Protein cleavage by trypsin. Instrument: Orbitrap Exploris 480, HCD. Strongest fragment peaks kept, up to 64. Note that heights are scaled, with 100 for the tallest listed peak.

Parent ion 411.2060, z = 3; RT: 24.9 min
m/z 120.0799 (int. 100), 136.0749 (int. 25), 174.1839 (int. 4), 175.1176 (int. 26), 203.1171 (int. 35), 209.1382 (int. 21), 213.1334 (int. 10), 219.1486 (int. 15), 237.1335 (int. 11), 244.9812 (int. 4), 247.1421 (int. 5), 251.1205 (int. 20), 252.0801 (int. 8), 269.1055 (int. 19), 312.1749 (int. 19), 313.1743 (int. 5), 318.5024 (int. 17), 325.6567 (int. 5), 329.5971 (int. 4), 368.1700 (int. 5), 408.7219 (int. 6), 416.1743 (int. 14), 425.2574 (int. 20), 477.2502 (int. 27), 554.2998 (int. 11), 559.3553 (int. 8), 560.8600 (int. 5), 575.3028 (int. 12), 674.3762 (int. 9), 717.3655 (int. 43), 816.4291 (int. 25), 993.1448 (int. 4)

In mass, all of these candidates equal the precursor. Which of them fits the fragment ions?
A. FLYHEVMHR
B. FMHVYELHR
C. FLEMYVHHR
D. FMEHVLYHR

Result: B, FMHVYELHR.

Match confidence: firm
Explained peaks: 120.0799 [immonium F]; 717.3655 [y5+]; 477.2502 [y7++]; 175.1176 [y1+]; 816.4291 [y6+]; 136.0749 [immonium Y]; 209.1382 [int HV-CO]; 251.1205 [a2+]; 425.2574 [y3+]; 312.1749 [y2+]; 269.1055 [int MH]; 318.5024 [y7+++]; 416.1743 [b3+]; 554.2998 [y4+]; 237.1335 [int HV]; 213.1334 [y3++]; 408.7219 [y6++]; 368.1700 [int MHV]